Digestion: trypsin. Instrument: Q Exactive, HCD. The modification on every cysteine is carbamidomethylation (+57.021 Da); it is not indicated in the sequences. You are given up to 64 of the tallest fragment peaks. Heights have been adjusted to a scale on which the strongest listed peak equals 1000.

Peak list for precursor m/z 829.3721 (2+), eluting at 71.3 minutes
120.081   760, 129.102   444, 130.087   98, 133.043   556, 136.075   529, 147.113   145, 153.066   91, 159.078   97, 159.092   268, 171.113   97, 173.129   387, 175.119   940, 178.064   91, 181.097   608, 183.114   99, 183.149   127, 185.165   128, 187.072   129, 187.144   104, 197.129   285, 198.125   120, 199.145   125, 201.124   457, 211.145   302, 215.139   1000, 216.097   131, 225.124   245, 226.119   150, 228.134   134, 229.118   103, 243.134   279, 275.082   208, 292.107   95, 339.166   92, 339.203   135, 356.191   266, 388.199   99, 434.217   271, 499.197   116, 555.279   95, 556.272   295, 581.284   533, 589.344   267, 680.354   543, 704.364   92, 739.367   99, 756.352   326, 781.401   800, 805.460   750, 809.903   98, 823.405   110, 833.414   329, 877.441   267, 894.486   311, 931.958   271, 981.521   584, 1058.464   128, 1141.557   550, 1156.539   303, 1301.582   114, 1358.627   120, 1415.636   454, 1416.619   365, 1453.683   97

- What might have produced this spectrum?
  - EIGGCCSLTVFCVR	probable, 90%

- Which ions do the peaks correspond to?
  F immonium 120.081, C(cam) immonium 133.043, internal IG 171.113, internal SL-CO 173.129, y1 175.119, internal SL-H2O 183.114, internal SL 201.124, a2 215.139, b2-H2O 225.124, internal IGG 228.134, b2 243.134, internal GGC 275.082, b4-H2O 339.166, y3 434.217, b5-H2O 499.197, y4 581.284, y5 680.354, y13-NH3(2+) 756.352, y6 781.401, y7 894.486, y8 981.521, y9 1141.557, y10 1301.582, y12 1415.636

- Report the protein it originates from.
  Leucine-rich repeat-containing protein 1 (LRRC1, Q9BTT6), residues 330 to 343.

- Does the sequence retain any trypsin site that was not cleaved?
  None.

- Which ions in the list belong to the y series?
  y1, y3, y4, y5, y6, y7, y8, y9, y10 and y12.

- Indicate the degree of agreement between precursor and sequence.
  theoretical_mz=829.3784; error=-7.6 ppm.